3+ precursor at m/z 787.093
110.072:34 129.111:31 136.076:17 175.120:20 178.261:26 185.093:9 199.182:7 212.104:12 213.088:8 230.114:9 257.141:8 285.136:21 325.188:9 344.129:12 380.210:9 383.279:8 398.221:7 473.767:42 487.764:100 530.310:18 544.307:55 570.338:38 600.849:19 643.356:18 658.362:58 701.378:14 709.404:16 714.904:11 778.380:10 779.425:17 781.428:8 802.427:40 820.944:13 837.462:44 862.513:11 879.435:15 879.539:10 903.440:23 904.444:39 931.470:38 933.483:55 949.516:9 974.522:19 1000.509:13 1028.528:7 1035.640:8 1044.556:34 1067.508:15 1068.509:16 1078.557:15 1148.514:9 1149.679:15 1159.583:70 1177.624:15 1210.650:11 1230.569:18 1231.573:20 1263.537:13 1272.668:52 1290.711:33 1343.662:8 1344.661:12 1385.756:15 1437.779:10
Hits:
1) LIRPGGN(deam)GAHLIDLETMPNIAR (0.90)
Molecular formula: C102H171N31O31S
Theoretical neutral mass: 2358.2478 Da
Cleavages seen: 12 of 21
Protein: Probable dioxygenase protein (RHE_CH03241, Q2K581)
Stretches of unproven order: L1-R3, P4-N7, G8-A9, P18-A21
Peak assignments: 110.072 is imm H, 175.120 is y(1), 199.182 is a(2), 212.104 is PN internal, 325.188 is PNI internal, 383.279 is b(3), 487.764 is b(10)(2+), 544.307 is b(11)(2+), 570.338 is y(5), 600.849 is b(12)(2+), 658.362 is b(13)(2+), 701.378 is y(6), 709.404 is b(7), 714.904 is b(14)(2+), 779.425 is b(15)(2+), 802.427 is y(7), 820.944 is b(16)-H2O(2+), 837.462 is b(9), 931.470 is y(8), 974.522 is b(10), 1044.556 is y(9), 1159.583 is y(10), 1272.668 is y(11), 1385.756 is y(12)

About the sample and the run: Origin (species): Rhizobium etli CFN 42. Conditions of this sample: strain: CFN42; material: bacteroids from root nodules; setting: symbiosis with Phaseolus vulgaris; time: 18 days post-inoculation. Protease used: trypsin. Data were collected with HCD fragmentation on LTQ.